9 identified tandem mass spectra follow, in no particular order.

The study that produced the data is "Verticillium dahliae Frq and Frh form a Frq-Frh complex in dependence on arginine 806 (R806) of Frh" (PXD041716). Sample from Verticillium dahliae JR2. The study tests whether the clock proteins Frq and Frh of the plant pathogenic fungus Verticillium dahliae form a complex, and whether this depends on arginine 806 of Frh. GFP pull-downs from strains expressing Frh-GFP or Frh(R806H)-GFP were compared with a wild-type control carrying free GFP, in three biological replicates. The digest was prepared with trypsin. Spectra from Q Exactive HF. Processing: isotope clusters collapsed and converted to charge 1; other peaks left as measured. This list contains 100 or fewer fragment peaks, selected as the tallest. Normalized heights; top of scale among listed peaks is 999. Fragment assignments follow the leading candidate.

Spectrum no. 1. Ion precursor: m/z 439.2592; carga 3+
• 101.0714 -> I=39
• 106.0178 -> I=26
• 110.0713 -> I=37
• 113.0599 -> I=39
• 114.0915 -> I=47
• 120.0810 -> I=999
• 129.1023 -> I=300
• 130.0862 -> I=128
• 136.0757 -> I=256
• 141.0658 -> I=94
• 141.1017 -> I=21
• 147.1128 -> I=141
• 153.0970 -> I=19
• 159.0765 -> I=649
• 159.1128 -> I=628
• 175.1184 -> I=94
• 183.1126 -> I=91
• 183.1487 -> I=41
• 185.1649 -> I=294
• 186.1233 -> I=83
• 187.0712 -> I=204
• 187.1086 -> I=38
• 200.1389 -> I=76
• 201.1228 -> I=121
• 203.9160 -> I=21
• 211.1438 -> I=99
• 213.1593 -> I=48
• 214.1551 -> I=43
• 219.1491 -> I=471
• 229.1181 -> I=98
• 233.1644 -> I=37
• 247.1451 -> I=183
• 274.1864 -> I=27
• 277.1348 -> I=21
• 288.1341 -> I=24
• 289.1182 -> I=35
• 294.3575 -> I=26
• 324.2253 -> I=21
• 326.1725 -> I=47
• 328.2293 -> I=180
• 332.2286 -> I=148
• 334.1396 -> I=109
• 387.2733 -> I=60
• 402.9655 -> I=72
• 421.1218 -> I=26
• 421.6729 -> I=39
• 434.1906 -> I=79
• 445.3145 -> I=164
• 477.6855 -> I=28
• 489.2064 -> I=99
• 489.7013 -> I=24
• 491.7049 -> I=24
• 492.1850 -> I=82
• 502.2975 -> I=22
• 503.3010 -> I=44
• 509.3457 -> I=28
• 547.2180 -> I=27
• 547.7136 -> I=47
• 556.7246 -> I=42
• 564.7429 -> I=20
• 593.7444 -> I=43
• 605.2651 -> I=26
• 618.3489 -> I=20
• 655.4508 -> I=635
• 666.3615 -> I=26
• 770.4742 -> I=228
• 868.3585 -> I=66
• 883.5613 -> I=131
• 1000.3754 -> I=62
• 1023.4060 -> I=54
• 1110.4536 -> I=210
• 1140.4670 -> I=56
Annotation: 120.0810 -> F immonium; 129.1023 -> y1-H2O; 130.0862 -> y1-NH3; 147.1128 -> y1; 159.0765 -> a2; 183.1487 -> PL-CO internal; 185.1649 -> VI-CO internal; 186.1233 -> GK internal; 187.0712 -> b2; 201.1228 -> ID-CO internal; 211.1438 -> PL internal; 213.1593 -> VI internal; 219.1491 -> FV-CO internal; 229.1181 -> ID internal; 247.1451 -> FV internal; 324.2253 -> PLI internal; 326.1725 -> IDP internal; 328.2293 -> y6(2+); 332.2286 -> y3; 334.1396 -> b3; 445.3145 -> y4; 509.3457 -> PLIGK internal; 655.4508 -> y6; 770.4742 -> y7; 883.5613 -> y8
Possible peptides:
* DAFVIDPLIGKK (confident)

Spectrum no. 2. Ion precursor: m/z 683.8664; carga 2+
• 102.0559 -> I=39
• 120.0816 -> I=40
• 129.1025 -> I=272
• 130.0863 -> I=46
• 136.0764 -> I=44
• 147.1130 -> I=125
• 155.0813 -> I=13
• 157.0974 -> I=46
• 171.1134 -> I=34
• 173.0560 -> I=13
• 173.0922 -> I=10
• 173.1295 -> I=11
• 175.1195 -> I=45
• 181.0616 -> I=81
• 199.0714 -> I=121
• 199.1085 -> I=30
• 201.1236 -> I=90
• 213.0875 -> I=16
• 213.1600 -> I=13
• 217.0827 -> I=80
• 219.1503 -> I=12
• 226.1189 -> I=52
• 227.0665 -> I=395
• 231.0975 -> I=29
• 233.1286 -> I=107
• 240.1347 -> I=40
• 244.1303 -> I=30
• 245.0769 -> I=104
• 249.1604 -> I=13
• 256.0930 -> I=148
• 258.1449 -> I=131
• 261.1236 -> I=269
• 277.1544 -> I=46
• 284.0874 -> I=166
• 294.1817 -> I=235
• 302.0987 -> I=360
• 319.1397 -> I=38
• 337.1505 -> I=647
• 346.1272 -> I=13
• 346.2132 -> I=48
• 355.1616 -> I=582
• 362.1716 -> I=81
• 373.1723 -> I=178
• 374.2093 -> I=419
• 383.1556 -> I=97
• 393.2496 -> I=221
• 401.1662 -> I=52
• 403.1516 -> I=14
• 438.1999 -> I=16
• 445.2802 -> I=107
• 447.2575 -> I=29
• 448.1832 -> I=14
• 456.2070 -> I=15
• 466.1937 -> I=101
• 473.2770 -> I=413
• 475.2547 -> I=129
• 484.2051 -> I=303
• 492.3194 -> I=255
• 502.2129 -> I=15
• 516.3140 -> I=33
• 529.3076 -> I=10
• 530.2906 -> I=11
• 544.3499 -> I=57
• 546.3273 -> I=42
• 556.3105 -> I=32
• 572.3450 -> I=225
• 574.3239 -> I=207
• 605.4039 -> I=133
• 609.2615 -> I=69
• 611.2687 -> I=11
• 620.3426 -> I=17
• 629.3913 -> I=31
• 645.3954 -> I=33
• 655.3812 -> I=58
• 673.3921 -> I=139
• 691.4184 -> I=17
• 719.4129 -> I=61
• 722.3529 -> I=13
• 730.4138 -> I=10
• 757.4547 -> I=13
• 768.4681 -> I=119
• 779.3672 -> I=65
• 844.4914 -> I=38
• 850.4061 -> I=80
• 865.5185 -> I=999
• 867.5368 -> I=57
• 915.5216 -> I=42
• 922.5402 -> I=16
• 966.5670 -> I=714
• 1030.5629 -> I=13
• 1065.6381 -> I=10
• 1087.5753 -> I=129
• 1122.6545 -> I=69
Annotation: 102.0559 -> a1; 120.0816 -> F immonium; 129.1025 -> y1-H2O; 130.0863 -> y1-NH3; 136.0764 -> Y immonium; 147.1130 -> y1; 157.0974 -> GV internal; 171.1134 -> TP-CO internal; 173.0560 -> DG internal; 173.1295 -> VT-CO internal; 199.1085 -> TP internal; 201.1236 -> VT internal; 213.1600 -> IV internal; 217.0827 -> a2; 227.0665 -> b2-H2O; 233.1286 -> PY-CO internal; 240.1347 -> GVT-H2O internal; 245.0769 -> b2; 258.1449 -> GVT internal; 261.1236 -> PY internal; 277.1544 -> y2-NH3; 284.0874 -> b3-H2O; 294.1817 -> y2; 302.0987 -> b3; 346.2132 -> VVF internal; 362.1716 -> TPY internal; 373.1723 -> a4; 374.2093 -> PYI internal; 383.1556 -> b4-H2O; 393.2496 -> y3; 401.1662 -> b4; 473.2770 -> PYIV internal; 475.2547 -> TPYI internal; 484.2051 -> b5-H2O; 492.3194 -> y4; 502.2129 -> b5; 572.3450 -> PYIVV internal; 605.4039 -> y5; 719.4129 -> PYIVVF internal; 768.4681 -> y6; 865.5185 -> y7; 966.5670 -> y8; 1065.6381 -> y9; 1122.6545 -> y10
Possible peptides:
* EDGVTPYIVVFK (confident)

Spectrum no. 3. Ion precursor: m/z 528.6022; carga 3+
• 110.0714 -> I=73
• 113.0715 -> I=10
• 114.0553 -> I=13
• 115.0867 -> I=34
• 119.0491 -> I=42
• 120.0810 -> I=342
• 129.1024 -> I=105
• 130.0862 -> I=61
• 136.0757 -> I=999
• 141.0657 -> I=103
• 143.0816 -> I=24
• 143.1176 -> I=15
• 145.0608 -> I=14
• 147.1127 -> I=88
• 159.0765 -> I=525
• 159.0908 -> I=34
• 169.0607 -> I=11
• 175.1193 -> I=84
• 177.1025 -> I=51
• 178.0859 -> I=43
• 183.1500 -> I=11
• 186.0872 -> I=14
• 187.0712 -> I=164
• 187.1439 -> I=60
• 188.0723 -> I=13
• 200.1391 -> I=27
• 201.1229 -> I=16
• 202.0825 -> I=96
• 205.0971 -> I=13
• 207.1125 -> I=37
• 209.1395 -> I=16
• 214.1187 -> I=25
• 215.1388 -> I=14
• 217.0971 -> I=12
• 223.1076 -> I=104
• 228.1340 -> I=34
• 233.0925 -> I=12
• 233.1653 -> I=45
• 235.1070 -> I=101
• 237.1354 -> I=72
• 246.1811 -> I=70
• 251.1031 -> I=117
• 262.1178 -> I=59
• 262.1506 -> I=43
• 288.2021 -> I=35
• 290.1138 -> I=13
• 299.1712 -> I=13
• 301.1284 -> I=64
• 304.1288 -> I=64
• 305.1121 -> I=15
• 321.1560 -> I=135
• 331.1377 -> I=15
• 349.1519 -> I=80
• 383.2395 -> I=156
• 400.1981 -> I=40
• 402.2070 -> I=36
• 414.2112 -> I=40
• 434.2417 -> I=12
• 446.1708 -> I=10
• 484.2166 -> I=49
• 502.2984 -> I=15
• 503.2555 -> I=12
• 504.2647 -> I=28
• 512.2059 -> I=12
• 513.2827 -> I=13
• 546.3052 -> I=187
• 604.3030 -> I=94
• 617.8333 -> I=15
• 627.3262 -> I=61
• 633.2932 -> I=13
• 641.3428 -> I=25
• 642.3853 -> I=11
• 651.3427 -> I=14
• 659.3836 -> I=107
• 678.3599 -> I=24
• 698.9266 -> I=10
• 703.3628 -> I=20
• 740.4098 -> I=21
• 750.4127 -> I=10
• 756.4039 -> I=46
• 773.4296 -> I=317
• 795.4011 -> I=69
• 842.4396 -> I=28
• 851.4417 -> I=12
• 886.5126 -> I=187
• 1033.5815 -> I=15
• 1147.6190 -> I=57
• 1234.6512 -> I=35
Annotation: 110.0714 -> H immonium; 120.0810 -> F immonium; 129.1024 -> y1-H2O; 130.0862 -> y1-NH3; 136.0757 -> Y immonium; 145.0608 -> SG internal; 147.1127 -> y1; 159.0765 -> a2; 169.0607 -> b2-H2O; 177.1025 -> GF-CO internal; 187.0712 -> b2; 188.0723 -> b2 iso1; 200.1391 -> IN-CO internal; 202.0825 -> SGG internal; 205.0971 -> GF internal; 207.1125 -> AY-CO internal; 209.1395 -> HV-CO internal; 223.1076 -> YS-CO internal; 228.1340 -> IN internal; 233.0925 -> YS-H2O internal; 235.1070 -> AY internal; 237.1354 -> HV internal; 246.1811 -> y2; 251.1031 -> YS internal; 262.1178 -> GGF internal; 301.1284 -> YH internal; 349.1519 -> SGGF internal; 383.2395 -> y3; 400.1981 -> YHV internal; 414.2112 -> LYH internal; 513.2827 -> LYHV internal; 546.3052 -> y4; 617.8333 -> y11(2+); 659.3836 -> y5; 756.4039 -> y6-NH3; 773.4296 -> y6; 886.5126 -> y7; 1033.5815 -> y8; 1147.6190 -> y10; 1234.6512 -> y11
Possible peptides:
* DAYSGGFINLYHVK (confident)

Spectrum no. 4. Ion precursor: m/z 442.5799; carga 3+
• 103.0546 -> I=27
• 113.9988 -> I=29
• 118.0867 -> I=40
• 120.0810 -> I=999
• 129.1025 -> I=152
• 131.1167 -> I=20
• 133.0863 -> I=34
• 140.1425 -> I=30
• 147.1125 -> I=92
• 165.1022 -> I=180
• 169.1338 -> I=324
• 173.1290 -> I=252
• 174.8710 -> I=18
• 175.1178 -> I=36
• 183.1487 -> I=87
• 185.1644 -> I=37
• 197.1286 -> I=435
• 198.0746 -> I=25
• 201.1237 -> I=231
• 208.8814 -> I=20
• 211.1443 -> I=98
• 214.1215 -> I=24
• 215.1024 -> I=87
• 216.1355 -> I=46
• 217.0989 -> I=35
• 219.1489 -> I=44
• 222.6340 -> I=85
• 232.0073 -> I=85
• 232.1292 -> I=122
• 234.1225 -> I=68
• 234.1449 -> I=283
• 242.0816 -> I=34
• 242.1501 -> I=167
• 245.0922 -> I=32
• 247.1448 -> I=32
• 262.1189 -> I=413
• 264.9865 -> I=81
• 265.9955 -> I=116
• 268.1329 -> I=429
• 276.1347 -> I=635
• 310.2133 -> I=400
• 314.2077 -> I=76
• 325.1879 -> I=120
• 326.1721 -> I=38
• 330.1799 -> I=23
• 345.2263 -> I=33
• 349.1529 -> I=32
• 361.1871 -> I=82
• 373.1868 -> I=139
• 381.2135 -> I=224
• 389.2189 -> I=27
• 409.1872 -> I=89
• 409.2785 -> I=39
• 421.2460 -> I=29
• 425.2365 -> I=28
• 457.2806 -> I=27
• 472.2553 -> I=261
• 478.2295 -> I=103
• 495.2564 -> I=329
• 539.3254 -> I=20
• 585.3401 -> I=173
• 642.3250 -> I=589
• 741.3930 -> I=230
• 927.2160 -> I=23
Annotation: 120.0810 -> F immonium; 129.1025 -> y1-H2O; 147.1125 -> y1; 169.1338 -> PV-CO internal; 197.1286 -> PV internal; 216.1355 -> y2-H2O; 219.1489 -> VF-CO internal; 234.1225 -> FN-CO internal; 234.1449 -> y2; 247.1448 -> VF internal; 262.1189 -> FN internal; 276.1347 -> b2; 310.2133 -> PVI internal; 325.1879 -> QPV internal; 349.1529 -> NFS internal; 361.1871 -> VFN internal; 373.1868 -> b3; 381.2135 -> y3; 409.1872 -> FNF internal; 409.2785 -> PVIV internal; 472.2553 -> b4; 478.2295 -> y4-NH3; 495.2564 -> y4; 585.3401 -> b5; 642.3250 -> y5; 741.3930 -> y6
Possible peptides:
* FQPVIVFNFSK (confident)

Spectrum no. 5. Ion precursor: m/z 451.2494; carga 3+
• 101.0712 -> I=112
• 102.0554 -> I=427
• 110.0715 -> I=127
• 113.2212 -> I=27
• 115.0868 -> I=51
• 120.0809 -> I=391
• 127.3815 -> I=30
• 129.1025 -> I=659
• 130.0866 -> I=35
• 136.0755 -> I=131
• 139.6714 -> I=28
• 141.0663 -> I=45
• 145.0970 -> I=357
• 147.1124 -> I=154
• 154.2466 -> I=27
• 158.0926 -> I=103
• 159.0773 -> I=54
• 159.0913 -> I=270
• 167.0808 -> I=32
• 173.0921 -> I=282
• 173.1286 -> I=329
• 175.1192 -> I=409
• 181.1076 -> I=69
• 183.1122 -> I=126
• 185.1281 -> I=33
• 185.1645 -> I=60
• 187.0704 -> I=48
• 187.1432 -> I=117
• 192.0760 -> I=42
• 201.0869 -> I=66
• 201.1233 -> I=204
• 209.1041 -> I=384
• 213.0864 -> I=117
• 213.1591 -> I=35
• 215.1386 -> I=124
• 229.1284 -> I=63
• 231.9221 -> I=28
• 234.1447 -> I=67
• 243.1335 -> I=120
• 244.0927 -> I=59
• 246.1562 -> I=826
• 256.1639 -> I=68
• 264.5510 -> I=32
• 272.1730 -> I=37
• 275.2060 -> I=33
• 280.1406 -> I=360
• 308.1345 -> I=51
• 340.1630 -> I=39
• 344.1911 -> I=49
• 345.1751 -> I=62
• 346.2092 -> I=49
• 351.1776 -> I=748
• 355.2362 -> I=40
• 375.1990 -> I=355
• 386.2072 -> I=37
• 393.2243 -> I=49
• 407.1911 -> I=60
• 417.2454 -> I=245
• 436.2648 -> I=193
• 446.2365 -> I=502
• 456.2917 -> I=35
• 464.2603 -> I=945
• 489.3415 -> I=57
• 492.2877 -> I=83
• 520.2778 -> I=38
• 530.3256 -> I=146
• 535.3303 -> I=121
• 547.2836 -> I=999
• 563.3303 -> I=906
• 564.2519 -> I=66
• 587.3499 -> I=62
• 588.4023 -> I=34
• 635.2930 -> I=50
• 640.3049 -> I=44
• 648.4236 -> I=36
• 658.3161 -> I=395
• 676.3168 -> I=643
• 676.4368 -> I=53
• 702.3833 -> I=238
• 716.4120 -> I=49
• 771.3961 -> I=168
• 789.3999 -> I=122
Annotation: 102.0554 -> E immonium; 110.0715 -> H immonium; 145.0970 -> TA-CO internal; 158.0926 -> y1-NH3; 173.0921 -> TA internal; 175.1192 -> y1; 181.1076 -> a2; 185.1281 -> AI internal; 185.1645 -> IV-CO internal; 201.0869 -> AE internal; 209.1041 -> b2; 213.1591 -> IV internal; 215.1386 -> LE-CO internal; 229.1284 -> y2-NH3; 243.1335 -> LE internal; 246.1562 -> y2; 256.1639 -> AAI internal; 280.1406 -> b3; 351.1776 -> b4; 355.2362 -> AAIV internal; 375.1990 -> y3; 386.2072 -> y7-H2O(2+); 393.2243 -> HAAI internal; 436.2648 -> a5; 446.2365 -> y4; 464.2603 -> b5; 547.2836 -> y5; 563.3303 -> b6; 658.3161 -> y6-H2O; 771.3961 -> y7-H2O
Possible peptides:
* AHAAIVLETAEAR (confident)

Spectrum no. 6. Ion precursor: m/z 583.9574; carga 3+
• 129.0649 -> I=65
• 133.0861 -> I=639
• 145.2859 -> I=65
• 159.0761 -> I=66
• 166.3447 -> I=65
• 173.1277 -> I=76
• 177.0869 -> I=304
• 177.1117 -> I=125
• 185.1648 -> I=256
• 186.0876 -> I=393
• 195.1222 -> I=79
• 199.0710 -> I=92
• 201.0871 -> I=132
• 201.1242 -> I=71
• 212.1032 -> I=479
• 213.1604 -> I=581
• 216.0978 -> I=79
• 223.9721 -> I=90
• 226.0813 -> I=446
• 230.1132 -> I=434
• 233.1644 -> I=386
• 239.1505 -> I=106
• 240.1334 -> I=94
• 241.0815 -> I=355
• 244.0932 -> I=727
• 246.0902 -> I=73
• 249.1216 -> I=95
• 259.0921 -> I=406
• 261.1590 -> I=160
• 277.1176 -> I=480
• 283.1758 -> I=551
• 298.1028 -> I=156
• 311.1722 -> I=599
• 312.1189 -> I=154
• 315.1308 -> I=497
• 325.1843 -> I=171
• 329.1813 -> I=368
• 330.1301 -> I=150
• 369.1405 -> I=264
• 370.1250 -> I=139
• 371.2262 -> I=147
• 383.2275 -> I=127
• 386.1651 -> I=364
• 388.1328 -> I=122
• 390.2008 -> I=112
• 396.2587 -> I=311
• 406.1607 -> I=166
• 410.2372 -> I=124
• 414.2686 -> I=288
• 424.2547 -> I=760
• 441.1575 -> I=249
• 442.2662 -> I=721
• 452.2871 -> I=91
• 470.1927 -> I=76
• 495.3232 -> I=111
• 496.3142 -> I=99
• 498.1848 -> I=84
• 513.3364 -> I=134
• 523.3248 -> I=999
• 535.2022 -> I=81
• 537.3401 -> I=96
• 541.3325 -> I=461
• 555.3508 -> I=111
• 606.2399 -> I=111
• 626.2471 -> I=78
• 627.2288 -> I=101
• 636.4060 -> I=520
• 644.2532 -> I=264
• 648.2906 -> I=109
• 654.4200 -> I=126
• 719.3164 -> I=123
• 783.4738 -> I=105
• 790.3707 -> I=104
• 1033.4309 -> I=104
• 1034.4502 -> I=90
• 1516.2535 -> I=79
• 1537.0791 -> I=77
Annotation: 129.0649 -> b2; 159.0761 -> y2-H2O; 177.0869 -> y2; 212.1032 -> b3-H2O; 230.1132 -> b3; 311.1722 -> b4-H2O; 312.1189 -> EEA-H2O internal; 315.1308 -> ANE internal; 329.1813 -> b4; 330.1301 -> EEA internal; 370.1250 -> EEE-H2O internal; 371.2262 -> GTVL internal; 386.1651 -> EAAN internal; 388.1328 -> EEE internal; 390.2008 -> LFE internal; 406.1607 -> FEE internal; 414.2686 -> a5; 424.2547 -> b5-H2O; 442.2662 -> b5; 513.3364 -> a6; 523.3248 -> b6-H2O; 535.2022 -> FEEE internal; 541.3325 -> b6; 636.4060 -> b7-H2O; 654.4200 -> b7; 783.4738 -> b8-H2O
Possible peptides:
* AGTVLVLFEEEAANEAS (probable)

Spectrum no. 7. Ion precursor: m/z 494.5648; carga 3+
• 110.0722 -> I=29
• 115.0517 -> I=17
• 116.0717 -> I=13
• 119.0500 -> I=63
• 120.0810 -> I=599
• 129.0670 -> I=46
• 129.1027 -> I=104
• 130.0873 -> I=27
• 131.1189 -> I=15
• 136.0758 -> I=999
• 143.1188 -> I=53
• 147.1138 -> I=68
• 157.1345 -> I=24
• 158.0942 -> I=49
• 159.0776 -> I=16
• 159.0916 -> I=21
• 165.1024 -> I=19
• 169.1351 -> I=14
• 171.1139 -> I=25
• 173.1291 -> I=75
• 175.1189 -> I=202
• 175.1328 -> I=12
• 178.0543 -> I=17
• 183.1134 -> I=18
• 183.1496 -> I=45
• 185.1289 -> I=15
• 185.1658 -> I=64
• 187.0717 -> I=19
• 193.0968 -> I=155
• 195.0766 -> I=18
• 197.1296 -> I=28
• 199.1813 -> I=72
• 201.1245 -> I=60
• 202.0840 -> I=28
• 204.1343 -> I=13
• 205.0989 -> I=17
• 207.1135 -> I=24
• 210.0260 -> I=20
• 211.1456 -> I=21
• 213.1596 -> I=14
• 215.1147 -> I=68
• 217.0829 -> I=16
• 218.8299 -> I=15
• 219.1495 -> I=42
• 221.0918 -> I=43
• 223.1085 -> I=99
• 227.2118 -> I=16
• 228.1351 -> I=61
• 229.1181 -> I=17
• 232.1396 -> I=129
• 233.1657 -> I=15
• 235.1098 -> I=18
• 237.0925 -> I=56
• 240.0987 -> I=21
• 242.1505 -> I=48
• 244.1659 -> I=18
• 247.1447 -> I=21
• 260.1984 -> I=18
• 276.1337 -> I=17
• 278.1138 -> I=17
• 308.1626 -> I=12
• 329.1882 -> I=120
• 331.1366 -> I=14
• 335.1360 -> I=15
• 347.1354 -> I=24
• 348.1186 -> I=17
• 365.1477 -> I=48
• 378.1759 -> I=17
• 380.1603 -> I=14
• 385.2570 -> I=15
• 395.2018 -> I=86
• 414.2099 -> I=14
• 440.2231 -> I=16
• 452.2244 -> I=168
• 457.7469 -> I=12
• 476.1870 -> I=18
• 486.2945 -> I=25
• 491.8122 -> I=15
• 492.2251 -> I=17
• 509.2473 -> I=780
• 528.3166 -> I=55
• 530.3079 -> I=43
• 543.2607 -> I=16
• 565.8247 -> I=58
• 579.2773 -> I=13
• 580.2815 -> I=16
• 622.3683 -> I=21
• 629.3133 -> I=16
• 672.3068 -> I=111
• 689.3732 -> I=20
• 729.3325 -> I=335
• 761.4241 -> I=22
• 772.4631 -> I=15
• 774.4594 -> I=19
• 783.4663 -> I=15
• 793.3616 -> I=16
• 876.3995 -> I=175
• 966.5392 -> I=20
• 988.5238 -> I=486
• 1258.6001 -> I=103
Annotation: 115.0517 -> GG internal; 120.0810 -> F immonium; 129.0670 -> b2; 136.0758 -> Y immonium; 157.1345 -> AI-CO internal; 158.0942 -> y1-NH3; 175.1189 -> y1; 185.1289 -> AI internal; 193.0968 -> GY-CO internal; 202.0840 -> NS internal; 205.0989 -> FG internal; 215.1147 -> y2-NH3; 221.0918 -> GY internal; 228.1351 -> IN internal; 232.1396 -> y2; 242.1505 -> b3; 278.1138 -> GYG internal; 335.1360 -> GYGG internal; 347.1354 -> NSY-H2O internal; 365.1477 -> NSY internal; 378.1759 -> y3-NH3; 395.2018 -> y3; 452.2244 -> y4; 492.2251 -> y5-NH3; 509.2473 -> y5; 672.3068 -> y6; 729.3325 -> y7; 793.3616 -> b8-NH3; 876.3995 -> y8
Possible peptides:
* GAINSYFGYGGYGR (confident)

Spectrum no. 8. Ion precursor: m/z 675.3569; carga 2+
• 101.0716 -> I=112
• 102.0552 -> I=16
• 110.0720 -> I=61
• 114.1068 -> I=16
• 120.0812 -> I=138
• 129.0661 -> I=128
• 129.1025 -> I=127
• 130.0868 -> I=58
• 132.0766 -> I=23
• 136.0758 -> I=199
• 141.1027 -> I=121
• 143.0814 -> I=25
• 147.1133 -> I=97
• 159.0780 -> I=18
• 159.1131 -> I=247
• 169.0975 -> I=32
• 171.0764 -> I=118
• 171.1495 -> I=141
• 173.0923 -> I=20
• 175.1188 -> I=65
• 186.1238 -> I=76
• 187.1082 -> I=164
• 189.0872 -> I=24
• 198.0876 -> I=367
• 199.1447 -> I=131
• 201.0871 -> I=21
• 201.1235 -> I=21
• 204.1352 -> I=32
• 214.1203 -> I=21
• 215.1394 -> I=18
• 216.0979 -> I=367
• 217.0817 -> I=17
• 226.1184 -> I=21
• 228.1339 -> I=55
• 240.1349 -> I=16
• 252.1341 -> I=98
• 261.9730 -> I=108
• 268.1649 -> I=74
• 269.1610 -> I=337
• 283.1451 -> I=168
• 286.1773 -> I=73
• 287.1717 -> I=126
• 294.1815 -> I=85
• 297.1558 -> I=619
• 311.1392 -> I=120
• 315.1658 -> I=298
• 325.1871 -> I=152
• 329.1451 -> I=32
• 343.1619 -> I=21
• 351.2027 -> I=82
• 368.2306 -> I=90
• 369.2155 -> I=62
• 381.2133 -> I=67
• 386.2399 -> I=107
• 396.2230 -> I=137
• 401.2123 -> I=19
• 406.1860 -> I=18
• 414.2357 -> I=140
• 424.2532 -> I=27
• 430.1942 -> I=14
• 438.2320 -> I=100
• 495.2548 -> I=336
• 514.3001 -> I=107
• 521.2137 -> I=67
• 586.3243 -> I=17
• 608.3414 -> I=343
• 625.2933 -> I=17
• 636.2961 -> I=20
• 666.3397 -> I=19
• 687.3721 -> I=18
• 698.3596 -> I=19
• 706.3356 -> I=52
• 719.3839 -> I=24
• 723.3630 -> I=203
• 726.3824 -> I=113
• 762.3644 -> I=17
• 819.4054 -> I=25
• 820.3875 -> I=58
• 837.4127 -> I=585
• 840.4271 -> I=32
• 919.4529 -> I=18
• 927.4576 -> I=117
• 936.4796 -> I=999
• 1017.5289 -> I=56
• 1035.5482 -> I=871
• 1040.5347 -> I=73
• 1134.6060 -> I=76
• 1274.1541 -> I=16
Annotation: 101.0716 -> a2; 120.0812 -> F immonium; 129.0661 -> b2; 129.1025 -> y1-H2O; 130.0868 -> y1-NH3; 147.1133 -> y1; 159.0780 -> AS internal; 159.1131 -> SV-CO internal; 169.0975 -> SV-H2O internal; 171.1495 -> VV-CO internal; 186.1238 -> VN-CO internal; 187.1082 -> SV internal; 198.0876 -> b3-H2O; 199.1447 -> VV internal; 214.1203 -> VN internal; 216.0979 -> b3; 228.1339 -> LGG internal; 268.1649 -> SVV-H2O internal; 286.1773 -> SVV internal; 287.1717 -> a4; 294.1815 -> y2; 297.1558 -> b4-H2O; 315.1658 -> b4; 329.1451 -> VND internal; 343.1619 -> NDL internal; 381.2133 -> y3; 386.2399 -> a5; 396.2230 -> b5-H2O; 414.2357 -> b5; 438.2320 -> y4; 495.2548 -> y5; 608.3414 -> y6; 706.3356 -> y7-NH3; 723.3630 -> y7; 819.4054 -> y8-H2O; 820.3875 -> y8-NH3; 837.4127 -> y8; 919.4529 -> y9-NH3; 936.4796 -> y9; 1017.5289 -> y10-H2O; 1035.5482 -> y10
Possible peptides:
* GASVVVNDLGGSFK (confident)

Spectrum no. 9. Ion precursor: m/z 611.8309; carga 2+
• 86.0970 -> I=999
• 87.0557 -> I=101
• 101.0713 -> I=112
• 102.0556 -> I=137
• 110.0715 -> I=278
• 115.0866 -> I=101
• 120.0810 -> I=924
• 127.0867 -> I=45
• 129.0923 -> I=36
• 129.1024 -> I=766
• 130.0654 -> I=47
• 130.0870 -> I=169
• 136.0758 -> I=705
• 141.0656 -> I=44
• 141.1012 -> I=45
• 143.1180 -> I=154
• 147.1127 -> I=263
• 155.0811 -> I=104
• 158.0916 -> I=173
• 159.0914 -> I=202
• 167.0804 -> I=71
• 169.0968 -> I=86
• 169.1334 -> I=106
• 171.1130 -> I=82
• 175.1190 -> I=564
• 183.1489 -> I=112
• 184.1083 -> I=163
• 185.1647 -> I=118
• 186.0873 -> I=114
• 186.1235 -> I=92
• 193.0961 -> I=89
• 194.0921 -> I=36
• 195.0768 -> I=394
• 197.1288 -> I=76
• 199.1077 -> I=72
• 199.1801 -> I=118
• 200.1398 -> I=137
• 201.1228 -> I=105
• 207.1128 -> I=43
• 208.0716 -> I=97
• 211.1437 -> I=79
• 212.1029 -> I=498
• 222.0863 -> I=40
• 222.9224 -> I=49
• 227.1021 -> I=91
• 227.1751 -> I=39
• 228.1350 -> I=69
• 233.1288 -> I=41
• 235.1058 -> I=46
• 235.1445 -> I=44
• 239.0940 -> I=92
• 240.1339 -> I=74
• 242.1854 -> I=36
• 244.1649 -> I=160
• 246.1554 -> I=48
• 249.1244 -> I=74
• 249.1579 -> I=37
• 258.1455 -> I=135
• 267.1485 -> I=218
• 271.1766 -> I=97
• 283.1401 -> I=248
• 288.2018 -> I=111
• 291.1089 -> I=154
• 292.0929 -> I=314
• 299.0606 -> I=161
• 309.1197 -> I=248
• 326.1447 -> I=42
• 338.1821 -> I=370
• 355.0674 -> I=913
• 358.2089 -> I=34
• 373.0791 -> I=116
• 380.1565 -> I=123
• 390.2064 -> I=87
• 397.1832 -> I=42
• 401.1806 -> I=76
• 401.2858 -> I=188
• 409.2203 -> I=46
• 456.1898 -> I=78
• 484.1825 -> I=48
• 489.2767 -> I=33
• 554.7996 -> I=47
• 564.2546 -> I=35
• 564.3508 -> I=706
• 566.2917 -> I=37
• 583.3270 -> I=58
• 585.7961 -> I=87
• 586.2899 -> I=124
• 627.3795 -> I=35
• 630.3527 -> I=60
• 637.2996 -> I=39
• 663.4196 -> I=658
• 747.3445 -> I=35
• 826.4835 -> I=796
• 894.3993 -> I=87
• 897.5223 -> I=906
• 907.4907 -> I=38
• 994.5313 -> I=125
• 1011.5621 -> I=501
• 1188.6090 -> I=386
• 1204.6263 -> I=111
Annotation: 86.0970 -> L/I immonium; 87.0557 -> a1; 136.0758 -> Y immonium; 158.0916 -> y1-NH3; 175.1190 -> y1; 184.1083 -> a2; 186.0873 -> NA internal; 194.0921 -> b2-H2O; 195.0768 -> b2-NH3; 199.1801 -> LL-CO internal; 207.1128 -> AY-CO internal; 212.1029 -> b2; 227.1751 -> LL internal; 235.1058 -> AY internal; 271.1766 -> y2-NH3; 283.1401 -> PNA internal; 288.2018 -> y2; 309.1197 -> b3-NH3; 326.1447 -> b3; 380.1565 -> b4-NH3; 397.1832 -> b4; 401.2858 -> y3; 564.3508 -> y4; 663.4196 -> y5; 826.4835 -> y6; 897.5223 -> y7; 994.5313 -> y8-NH3; 1011.5621 -> y8
Possible peptides:
* NPNAYVYLLR (confident)